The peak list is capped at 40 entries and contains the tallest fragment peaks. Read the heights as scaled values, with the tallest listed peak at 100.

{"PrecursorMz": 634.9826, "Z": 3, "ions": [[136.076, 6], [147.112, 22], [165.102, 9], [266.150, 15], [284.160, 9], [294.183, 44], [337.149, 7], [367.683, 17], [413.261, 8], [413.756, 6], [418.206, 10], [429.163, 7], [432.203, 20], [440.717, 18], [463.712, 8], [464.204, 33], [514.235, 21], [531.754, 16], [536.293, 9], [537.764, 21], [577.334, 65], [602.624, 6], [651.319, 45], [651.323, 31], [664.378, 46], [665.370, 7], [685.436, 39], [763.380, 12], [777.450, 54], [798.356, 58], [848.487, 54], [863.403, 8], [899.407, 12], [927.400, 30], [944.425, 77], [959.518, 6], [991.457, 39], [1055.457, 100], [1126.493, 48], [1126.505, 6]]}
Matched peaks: 147.112 -> y1 | 266.150 -> internal PSV-H2O | 284.160 -> internal PSV | 294.183 -> y2 | 464.204 -> b7^2 | 536.293 -> b4 | 577.334 -> y5 | 651.319 -> b5 | 777.450 -> y7 | 798.356 -> b6 | 848.487 -> y8 | 863.403 -> b7-CH4SO | 899.407 -> a7 | 927.400 -> b7 | 959.518 -> y9-NH3 | 991.457 -> b8-CH4SO | 1055.457 -> b8 | 1126.493 -> b9
Possible sequences:
#1 HRLEDM(ox)EQALSPSVFK (99%)
Elemental formula: C82H131N23O27S | Mass error: -2.4 ppm | Backbone bonds with an ion: 9 of 15 | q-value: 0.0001 | Protein's organism: Homo sapiens | Observed mass: 1901.926 Da | Residues whose order the peaks leave open: H1-E4, L10-S11, P12-V14

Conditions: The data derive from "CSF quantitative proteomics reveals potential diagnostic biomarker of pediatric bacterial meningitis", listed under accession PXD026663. The sample is from Homo sapiens. enzyme=trypsin. Data acquired on Q Exactive. The peak lists were processed by MaxQuant, which moves fragments of known charge to their 1+ m/z.